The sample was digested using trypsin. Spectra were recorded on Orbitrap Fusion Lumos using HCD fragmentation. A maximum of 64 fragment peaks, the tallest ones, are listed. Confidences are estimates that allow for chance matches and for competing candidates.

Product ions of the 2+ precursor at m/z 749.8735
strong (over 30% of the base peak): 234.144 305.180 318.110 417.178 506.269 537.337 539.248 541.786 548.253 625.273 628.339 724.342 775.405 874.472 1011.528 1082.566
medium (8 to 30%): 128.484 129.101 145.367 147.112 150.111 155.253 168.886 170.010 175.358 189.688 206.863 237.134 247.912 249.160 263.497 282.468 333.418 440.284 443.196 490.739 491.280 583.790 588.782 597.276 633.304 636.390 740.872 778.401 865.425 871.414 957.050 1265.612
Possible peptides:
- ADMVAHVFHSVASK	very high, 99%
PTMs: none
Molecular formula: C66H103N19O19S
Explained intensity: 73%
Bonds covered: 11 of 13
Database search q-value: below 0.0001
Precursor neutral mass: 1497.732 Da
Order not fixed by the main ion series: A1-M3
Interpreted peaks: y1 +K 147.11 | y2 +S 234.14 | y3 +A 305.18 | y5 +SV 491.28 | y6 +H 628.34 | y7 +F 775.41 | y8 +V 874.47 | y9 +H 1011.53 | y9^2 506.27 | y10 +A 1082.57 | y10^2 541.79 | b3 +ADM 318.11 | b4 +V 417.18 | b6 +AH 625.27 | b7 +V 724.34 | b8 +F 871.41 | b10^2 +HS 548.25 | b12 +VA 1265.61 | b12^2 633.30 | y1-H2O 129.10 | b10-H2O^2 539.25 | b11-H2O^2 588.78 | a6 597.28 | precursor-H2O^2 740.87 | internal HV 237.13